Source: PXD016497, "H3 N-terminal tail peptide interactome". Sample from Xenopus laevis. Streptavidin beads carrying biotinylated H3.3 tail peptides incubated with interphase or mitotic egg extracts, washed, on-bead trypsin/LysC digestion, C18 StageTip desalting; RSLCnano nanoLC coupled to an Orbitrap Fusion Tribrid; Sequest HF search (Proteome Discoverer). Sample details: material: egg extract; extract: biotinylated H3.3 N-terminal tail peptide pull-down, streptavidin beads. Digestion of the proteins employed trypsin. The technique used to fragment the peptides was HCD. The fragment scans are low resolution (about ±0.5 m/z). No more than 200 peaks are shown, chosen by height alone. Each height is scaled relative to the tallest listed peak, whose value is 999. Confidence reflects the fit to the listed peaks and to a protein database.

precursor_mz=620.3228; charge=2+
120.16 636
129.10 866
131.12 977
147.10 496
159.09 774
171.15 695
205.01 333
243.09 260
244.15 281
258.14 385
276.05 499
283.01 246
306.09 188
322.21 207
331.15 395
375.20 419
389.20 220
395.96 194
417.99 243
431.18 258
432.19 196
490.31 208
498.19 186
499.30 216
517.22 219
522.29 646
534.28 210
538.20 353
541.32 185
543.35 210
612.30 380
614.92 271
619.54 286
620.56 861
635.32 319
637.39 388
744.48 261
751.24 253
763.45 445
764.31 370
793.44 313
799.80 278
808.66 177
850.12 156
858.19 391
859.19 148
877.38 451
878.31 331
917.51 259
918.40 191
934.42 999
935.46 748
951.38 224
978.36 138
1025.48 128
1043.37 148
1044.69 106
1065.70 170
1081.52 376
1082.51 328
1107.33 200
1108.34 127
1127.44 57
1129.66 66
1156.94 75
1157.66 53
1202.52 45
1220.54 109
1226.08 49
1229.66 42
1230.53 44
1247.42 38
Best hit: SAFGNGALFVEK [confident]
Modifications: none; Chemical formula: C57H86N14O17; Calculated mass: 1238.6295 Da; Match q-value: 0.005; Residues whose order the peaks leave open: S1-A2
Annotation: imm. F = 120.16; y1-H2O = 129.10; a2 = 131.12; y1 = 147.10; b2 = 159.09; y2 = 276.05; b3 = 306.09; y3 = 375.20; b6-NH3 = 517.22; y4 = 522.29; b6 = 534.28; y10++ = 541.32; prec-NH3++ = 612.30; y5 = 635.32; y7 = 763.45; y8 = 877.38; y9-NH3 = 917.51; y9-NH3 13C = 918.40; y9 = 934.42; y9 13C = 935.46; y10 = 1081.52